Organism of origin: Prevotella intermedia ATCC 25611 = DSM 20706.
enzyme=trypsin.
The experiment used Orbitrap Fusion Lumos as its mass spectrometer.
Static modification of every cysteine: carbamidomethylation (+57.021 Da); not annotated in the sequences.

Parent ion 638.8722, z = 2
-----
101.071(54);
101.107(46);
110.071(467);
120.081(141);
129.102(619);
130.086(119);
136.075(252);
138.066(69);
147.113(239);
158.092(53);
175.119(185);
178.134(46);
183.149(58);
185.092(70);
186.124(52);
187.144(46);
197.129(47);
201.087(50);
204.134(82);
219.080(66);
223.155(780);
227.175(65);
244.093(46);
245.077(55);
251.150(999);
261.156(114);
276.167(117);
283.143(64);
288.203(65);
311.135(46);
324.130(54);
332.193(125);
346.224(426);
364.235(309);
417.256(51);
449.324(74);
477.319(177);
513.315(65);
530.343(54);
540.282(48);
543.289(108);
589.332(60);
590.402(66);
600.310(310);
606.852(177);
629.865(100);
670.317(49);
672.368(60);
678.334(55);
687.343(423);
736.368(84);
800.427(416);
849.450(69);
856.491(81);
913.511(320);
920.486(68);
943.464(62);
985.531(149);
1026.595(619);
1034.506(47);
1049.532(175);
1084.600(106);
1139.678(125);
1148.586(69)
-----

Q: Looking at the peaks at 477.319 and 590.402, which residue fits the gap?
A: The gap equals 113.083 and corresponds to leucine or isoleucine (L/I), which has a residue mass of 113.084.

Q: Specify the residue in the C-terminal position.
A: Lysine [K].

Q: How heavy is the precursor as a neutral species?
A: Taking the proton mass 1.00728 off the m/z and then multiplying by 2 gives 1275.730 Da.

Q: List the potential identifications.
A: HLLIISGPNAGGK
Est. probability: 0.99

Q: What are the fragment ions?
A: b2 (251.15), a2 (223.16), y1-H2O (129.10), y11 (1026.60), imm H (110.07), b3-H2O (346.22), y8 (687.34), y9 (800.43), y10 (913.51), y7 (600.31), b3 (364.24), y1 (147.11), b4 (477.32), y12 (1139.68), y4 (332.19), y1-NH3 (130.09), y3 (261.16), y6 (543.29), parent-H2O++ (629.87), y2 (204.13), a4 (449.32), b5 (590.40), int. LL (227.18), int. PNA (283.14), y2-H2O (186.12), y8-NH3 (670.32), imm K (101.11)

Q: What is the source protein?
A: Endonuclease MutS2 (mutS2, A0A2M8TJ89), residues 353 to 365.

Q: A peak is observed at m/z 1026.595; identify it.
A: The peak at m/z 1026.595 is the ion y11, which here means the last 11 residues (LIISGPNAGGK), charge 1+.